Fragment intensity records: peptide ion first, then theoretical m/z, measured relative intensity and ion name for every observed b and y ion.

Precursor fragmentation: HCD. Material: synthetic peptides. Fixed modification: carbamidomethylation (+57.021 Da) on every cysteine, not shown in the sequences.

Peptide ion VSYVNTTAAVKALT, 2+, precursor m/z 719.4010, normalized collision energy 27
120.066 14 y1
187.108 32 b2
233.150 24 y2
350.171 100 b3
432.282 100 y4
449.239 39 b4
531.350 25 y5
563.282 12 b5
567.811 6 b11++
602.387 29 y6
603.330 44 b12++
626.351 7 y12++
659.872 10 b13++
664.330 8 b6
673.424 38 y7
765.378 3 b7
774.472 39 y8
836.415 4 b8
875.520 29 y9
907.452 11 b9
989.563 81 y10
1006.520 14 b10
1088.631 28 y11
1205.652 25 b12
1251.694 10 y12
1318.737 4 b13
1338.726 7 y13

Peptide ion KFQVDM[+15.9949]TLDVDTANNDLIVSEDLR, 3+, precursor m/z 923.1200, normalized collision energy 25
175.119 7 y1
288.203 21 y2
403.230 7 y3
503.298 14 b4
532.273 14 y4
619.305 71 y5
705.334 14 b12++
718.373 100 y6
765.360 14 b6
831.457 57 y7
866.408 14 b7
894.934 14 y16++
912.409 29 b16++
944.541 29 y8
979.492 21 b8
1059.568 21 y9
1094.519 21 b9
1173.611 21 y10
1193.587 21 b10
1287.654 29 y11
1308.614 14 b11
1480.699 7 b13

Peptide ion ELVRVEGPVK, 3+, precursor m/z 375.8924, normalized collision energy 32
147.113 98 y1
172.121 13 y3++
200.631 2 y4++
246.181 16 y2
343.234 22 y3
392.737 95 y7++
400.255 100 y4
498.814 11 y9++
529.298 18 y5
628.366 15 y6
783.436 5 b7